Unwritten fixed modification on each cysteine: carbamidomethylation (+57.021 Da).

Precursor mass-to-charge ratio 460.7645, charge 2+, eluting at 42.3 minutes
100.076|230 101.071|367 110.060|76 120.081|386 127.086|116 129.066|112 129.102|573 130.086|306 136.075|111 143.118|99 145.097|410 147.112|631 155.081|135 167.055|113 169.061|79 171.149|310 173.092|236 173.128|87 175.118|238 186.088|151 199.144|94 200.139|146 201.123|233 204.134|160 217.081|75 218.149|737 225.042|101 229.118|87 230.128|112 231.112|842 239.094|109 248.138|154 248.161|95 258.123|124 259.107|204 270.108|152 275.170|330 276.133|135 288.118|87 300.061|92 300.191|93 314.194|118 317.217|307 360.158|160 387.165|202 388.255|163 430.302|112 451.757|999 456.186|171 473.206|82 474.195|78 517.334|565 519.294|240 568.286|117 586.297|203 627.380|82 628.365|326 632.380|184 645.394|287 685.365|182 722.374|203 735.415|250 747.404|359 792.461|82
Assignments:
147.112,y1 +K
218.149,y2 +A
317.217,y3 +V
430.302,y4 +L
517.334,y5 +S
645.394,y6 +Q
792.461,y7 +F
276.133,b2 +QF
129.102,y1-H2O
130.086,y1-NH3
200.139,y2-H2O
201.123,y2-NH3
300.191,y3-NH3
627.380,y6-H2O
628.365,y6-NH3
314.194,y6-H2O(2+)
258.123,b2-H2O
259.107,b2-NH3
387.165,b3-NH3
474.195,b4-NH3
586.297,b5-H2O
685.365,b6-H2O
101.071,a1
248.138,a2
451.757,parent-H2O(2+)
120.081,immonium F
Top hit: QFQSLVAK, 0.99
Modified residues: none
Bond coverage: 7 of 7
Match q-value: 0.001
Residues whose order the peaks leave open: none
Probable second peptide in the scan: ATDIMIAGK, 2+, precursor 460.25. Ions: b2 173.092, y2 204.134, y3 275.170, b3 288.118, y4 388.255, y5 519.294, y6 632.380, y7 747.404

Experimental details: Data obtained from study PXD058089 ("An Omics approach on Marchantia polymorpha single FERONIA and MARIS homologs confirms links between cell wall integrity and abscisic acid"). Sample species: Marchantia polymorpha. The sample: run type: fraction series; material: thallus with rhizoids; pooled conditions: Tak-1, Tak-2, Mpfer-1, Mpmri-1; extract: strong cation exchange fractionation; fraction: SCX fraction 6. The peptides come from proteins digested with trypsin. The mass spectrometer used was Q Exactive Plus, with HCD as the fragmentation method.